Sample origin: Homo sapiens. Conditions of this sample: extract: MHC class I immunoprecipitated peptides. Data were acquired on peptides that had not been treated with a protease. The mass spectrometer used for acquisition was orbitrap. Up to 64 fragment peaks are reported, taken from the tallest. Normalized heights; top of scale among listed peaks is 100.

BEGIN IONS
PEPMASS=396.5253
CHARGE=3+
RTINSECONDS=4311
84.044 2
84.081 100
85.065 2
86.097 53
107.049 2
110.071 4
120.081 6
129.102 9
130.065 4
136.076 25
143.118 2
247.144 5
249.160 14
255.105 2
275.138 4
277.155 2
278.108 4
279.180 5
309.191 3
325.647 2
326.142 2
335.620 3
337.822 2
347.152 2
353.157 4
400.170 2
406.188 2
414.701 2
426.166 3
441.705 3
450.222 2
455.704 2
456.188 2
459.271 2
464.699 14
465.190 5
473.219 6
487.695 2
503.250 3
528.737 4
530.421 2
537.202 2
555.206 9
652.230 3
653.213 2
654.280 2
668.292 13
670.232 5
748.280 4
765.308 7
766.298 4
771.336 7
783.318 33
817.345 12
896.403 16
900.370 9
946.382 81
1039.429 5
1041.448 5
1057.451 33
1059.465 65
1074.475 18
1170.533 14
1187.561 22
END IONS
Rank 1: KYQEYTNEL - about even, 45%
What each peak is: [(84.044, "immonium E-H2O"), (84.081, "immonium K-NH3"), (86.097, "immonium L/I"), (136.076, "immonium Y"), (275.138, "b4++"), (455.704, "b7-NH3++"), (528.737, "b8++"), (896.403, "y7"), (1039.429, "b8-NH3"), (1041.448, "y8-H2O"), (1059.465, "y8"), (1187.561, "precursor")]